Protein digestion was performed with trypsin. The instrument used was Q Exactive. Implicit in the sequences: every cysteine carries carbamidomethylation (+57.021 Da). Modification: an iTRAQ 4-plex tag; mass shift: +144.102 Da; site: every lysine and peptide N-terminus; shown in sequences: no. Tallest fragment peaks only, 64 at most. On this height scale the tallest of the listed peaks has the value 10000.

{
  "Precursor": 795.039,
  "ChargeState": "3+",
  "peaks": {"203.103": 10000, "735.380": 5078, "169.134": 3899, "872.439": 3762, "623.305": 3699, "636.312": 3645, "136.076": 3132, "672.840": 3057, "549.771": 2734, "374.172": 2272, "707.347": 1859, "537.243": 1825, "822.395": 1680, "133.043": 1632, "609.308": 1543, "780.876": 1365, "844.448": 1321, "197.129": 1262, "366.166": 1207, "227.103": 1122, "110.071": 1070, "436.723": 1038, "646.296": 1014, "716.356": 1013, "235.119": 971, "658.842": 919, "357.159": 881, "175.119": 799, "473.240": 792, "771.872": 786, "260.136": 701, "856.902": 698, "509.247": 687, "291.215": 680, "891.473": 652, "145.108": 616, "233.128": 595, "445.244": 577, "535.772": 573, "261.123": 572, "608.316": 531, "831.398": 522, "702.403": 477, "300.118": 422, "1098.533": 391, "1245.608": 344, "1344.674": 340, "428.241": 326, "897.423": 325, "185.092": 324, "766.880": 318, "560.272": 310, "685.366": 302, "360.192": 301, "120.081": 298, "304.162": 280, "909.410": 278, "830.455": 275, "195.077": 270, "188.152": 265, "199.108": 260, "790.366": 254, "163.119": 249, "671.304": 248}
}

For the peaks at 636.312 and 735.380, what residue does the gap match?
Observed 99.068, residue mass 99.068, matched to valine (V).

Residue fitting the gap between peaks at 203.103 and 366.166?
Gap of 163.063 observed, consistent with residue mass 163.063 for tyrosine (Y).

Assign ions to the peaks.
ion	m/z
y2	203.103
y3	366.166
b1	260.136
b3	537.243
b4	636.312
b5	735.380
b6	872.439
b6++	436.723
b8	1098.533
b8++	549.771
b9	1245.608
b9++	623.305
b10	1344.674
b10++	672.840
b11++	716.356
b12++	780.876
b13++	831.398
y2-H2O	185.092
b11-H2O++	707.347
b12-H2O++	771.872
b13-H2O++	822.395
a3	509.247
a4	608.316
a6	844.448
internal PV-CO	169.134
internal PV	197.129
internal PE-CO	199.108
internal PE	227.103
internal YP-CO	233.128
internal HP	235.119
internal YP	261.123
internal CPV	357.159
internal PVY	360.192
internal PEF	374.172
internal PEFV	473.240
internal PEFVS	560.272
immonium H	110.071
immonium F	120.081
immonium C(cam)	133.043
immonium Y	136.076
whole tag	145.108

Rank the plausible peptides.
N(+0.98)NYVVHPEFVSETCPVYPS 95% / NN(+0.98)YVVHPEFVSETCPVYPS 5%